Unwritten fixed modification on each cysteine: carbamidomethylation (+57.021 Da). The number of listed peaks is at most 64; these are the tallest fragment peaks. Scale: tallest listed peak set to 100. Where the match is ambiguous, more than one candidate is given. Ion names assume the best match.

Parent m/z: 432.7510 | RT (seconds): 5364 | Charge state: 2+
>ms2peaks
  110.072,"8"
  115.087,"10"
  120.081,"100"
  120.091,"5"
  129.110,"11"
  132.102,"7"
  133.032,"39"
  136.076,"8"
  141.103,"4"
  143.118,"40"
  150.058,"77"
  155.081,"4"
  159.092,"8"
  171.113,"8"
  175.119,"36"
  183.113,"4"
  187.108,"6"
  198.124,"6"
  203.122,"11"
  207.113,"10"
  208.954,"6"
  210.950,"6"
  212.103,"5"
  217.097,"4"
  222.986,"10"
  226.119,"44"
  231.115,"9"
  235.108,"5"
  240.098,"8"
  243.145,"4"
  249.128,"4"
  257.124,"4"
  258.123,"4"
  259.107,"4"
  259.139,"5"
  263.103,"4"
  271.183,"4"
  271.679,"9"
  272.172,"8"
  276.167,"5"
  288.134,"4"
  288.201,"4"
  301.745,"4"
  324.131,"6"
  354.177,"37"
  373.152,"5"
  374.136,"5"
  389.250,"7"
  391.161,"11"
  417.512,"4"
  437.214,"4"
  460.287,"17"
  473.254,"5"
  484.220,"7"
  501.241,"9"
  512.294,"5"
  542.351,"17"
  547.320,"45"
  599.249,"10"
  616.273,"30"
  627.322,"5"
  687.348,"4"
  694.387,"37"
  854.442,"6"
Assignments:
ion	m/z
y1	175.119
y2	276.167
y3	389.250
y4	460.287
y5	547.320
y6	694.387
b2	171.113
y2-NH3	259.139
a2	143.118
Imm-F	120.081
First choice: GLFSAITR
Probability correct: 99%
Error: +1.1 ppm
Intensity explained: 36%
Cleavages seen: 6 of 7
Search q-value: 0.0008
From protein: E3 UFM1-protein ligase 1 (UFL1, O94874)
Residues whose order the peaks leave open: G1-L2

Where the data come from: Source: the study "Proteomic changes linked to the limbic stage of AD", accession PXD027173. Sample source (organism): Homo sapiens. Conditions of this sample: material: brain tissue, entorhinal cortex; clinical group: Alzheimer's disease (Braak stage III-IV); extract: NAS-d3 chemical acetylation, unenriched peptides (global proteome and acetylome). Digest: trypsin. MS/MS on Q Exactive HF, fragmentation by HCD.